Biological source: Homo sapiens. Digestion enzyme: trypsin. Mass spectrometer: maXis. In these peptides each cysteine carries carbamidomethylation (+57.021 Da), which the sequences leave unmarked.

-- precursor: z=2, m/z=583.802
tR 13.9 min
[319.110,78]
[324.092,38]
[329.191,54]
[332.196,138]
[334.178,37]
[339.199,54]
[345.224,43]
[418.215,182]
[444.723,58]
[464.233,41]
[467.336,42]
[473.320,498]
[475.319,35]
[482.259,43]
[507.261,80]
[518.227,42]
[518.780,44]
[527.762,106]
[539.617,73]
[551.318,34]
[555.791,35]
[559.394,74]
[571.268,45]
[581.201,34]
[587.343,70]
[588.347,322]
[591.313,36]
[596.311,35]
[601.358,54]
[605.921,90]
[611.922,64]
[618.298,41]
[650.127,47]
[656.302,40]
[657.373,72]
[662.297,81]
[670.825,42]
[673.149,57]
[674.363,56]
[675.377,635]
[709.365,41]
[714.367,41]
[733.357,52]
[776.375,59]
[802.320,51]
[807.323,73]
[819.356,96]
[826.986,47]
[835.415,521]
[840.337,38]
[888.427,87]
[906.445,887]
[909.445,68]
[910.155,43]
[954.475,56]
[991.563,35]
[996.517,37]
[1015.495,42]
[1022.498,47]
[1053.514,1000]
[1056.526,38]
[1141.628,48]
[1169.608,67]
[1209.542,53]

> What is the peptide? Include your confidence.
LFACSN(deam)KIGR [0.99]

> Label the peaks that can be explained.
ion	m/z
y6-H2O 2+	329.191
b3	332.196
y3	345.224
y8-H2O 2+	444.723
y4	473.320
y5	588.347
y6-H2O	657.373
y6	675.377
y7	835.415
y8-H2O	888.427
y8	906.445
y9	1053.514